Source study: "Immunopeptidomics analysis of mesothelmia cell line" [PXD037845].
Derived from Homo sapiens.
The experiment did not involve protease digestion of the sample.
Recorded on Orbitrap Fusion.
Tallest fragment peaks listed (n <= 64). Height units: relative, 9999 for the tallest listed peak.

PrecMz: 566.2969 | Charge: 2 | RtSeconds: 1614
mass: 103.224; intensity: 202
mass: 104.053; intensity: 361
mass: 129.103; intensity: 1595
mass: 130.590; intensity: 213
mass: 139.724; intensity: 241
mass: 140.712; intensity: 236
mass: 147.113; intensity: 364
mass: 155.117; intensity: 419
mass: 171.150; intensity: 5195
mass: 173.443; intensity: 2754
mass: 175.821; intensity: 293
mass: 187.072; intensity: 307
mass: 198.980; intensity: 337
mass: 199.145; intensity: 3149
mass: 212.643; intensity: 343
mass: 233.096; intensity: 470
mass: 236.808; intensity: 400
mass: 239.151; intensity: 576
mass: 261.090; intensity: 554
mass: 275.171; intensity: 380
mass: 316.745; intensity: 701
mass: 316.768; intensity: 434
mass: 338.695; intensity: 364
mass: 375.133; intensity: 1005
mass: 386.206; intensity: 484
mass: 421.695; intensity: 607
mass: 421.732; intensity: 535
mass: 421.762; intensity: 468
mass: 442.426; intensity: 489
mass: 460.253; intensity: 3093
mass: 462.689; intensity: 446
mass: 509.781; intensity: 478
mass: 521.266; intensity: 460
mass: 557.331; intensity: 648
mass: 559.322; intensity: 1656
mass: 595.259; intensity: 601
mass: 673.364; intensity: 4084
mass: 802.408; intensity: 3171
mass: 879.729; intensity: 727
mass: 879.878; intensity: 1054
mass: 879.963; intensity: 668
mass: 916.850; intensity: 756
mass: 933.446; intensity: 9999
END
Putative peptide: VVMENVGQQK (0.99)
Calculated mass: 1130.5754 Da | Bond coverage: 7 of 9 | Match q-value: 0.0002 | Source protein: ATP-dependent DNA helicase Q1 (RECQL, P46063)
Identified fragments: 933.446 y8, 171.150 a2, 673.364 y6, 802.408 y7, 199.145 b2, 460.253 y4, 559.322 y5, 129.103 y1-H2O, 375.133 internal MEN, 261.090 internal ME, 386.206 y3-NH3, 233.096 internal ME-CO, 275.171 y2, 147.113 y1, 104.053 imm. M